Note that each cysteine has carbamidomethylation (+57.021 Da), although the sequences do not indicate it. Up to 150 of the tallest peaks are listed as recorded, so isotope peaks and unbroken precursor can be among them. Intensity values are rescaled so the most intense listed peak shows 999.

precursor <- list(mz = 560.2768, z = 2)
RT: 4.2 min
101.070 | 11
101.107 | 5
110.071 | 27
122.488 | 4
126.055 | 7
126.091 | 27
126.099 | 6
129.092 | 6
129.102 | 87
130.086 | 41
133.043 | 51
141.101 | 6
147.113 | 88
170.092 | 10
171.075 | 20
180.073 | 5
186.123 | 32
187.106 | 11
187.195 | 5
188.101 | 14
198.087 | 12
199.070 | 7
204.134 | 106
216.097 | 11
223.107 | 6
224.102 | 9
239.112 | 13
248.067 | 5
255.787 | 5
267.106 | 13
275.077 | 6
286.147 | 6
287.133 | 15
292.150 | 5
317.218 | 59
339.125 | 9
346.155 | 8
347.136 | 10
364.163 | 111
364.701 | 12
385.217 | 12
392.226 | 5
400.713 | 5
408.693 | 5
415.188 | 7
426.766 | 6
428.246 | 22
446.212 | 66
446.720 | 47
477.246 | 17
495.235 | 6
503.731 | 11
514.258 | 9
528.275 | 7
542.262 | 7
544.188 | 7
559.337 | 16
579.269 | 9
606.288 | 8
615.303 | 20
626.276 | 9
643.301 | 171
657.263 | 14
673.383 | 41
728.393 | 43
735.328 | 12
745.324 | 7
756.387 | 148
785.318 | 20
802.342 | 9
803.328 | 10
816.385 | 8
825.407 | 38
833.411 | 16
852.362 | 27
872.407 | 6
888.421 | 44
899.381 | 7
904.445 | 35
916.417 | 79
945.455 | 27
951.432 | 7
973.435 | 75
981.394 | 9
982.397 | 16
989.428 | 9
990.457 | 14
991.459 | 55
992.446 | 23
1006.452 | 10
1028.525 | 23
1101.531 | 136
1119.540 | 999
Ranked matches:
- IDREEICGK (about even, 50%)
- LDREEICGK (about even, 50%)
Mass alone cannot separate the I and L versions.
Observed mass: 1118.539 Da
Peak assignments (first sequence):
y_1 147.113
y_2 204.134
y_3 364.163
y_4 477.246
y_5 606.288
y_6 735.328
y_7(2+) 446.212
y_8 1006.452
y_8(2+) 503.731
b_3 385.217
b_4 514.258
b_5 643.301
b_6 756.387
b_7 916.417
b_8 973.435
y_1-18 129.102
y_1-17 130.086
y_2-18 186.123
y_2-17 187.106
y_3-18 346.155
y_3-17 347.136
y_8-17 989.428
b_5-17 626.276
b_7-17 899.381
a_5 615.303
a_6 728.393
a_7 888.421
precursor 1119.540
int. REEI 528.275
K immonium 101.107
C(cam) immonium 133.043

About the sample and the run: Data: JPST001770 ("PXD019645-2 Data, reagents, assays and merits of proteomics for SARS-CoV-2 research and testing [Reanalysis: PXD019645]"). The protease here was trypsin. Measured on Orbitrap Fusion Lumos.